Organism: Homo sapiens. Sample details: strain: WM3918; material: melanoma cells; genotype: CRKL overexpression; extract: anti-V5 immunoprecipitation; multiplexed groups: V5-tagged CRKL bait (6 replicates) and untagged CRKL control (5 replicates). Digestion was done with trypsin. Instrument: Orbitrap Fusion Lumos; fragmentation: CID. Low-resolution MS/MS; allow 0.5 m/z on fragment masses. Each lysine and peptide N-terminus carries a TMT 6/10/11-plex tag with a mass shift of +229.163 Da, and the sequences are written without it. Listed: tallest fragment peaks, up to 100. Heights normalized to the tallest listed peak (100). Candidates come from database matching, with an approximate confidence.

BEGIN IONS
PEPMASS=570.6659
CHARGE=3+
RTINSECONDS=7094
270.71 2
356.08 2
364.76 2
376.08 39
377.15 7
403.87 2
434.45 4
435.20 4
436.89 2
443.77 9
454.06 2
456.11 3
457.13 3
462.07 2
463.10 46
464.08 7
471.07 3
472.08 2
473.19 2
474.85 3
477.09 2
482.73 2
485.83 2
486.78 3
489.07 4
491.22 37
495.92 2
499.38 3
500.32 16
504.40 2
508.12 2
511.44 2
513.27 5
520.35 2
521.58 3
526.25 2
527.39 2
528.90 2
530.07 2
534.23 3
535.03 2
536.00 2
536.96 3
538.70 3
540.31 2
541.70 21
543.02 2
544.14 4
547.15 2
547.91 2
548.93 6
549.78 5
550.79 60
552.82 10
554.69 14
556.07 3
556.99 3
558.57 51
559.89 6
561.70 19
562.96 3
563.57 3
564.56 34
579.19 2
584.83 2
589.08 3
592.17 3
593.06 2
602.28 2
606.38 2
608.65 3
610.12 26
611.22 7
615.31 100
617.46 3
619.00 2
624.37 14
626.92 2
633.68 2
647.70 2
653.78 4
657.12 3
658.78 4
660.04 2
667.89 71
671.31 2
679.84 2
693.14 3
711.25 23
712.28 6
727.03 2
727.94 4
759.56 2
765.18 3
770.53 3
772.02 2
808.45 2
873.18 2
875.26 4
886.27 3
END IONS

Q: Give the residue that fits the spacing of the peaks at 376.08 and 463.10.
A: A gap of 87.02 fits serine (S), residue mass 87.03.

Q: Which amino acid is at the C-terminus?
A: K (lysine).

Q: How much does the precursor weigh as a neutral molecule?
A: 1708.976 Da, calculated as (m/z − 1.00728) × 3.

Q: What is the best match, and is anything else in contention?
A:
- GAGELAGTLTFSK	confident

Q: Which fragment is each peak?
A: y1 (376.08), y2 (463.10), y3 (610.12), y4 (711.25), b4 (544.14), b5 (657.12), b8 (886.27), b8++ (443.77), b9++ (500.32), b10++ (550.79), b11++ (624.37), b12++ (667.89), b10-H2O++ (541.70), b11-H2O++ (615.31), precursor-H2O+++ (564.56), y1 M+1 (377.15), y2 M+1 (464.08), y3 M+1 (611.22)

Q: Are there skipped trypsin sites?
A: The peptide contains none.

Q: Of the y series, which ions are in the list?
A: y1, y2, y3 and y4.

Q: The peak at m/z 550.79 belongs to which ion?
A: The annotation at m/z 550.79 is b10++, which stands for the first 10 residues (GAGELAGTLT), charge 2+.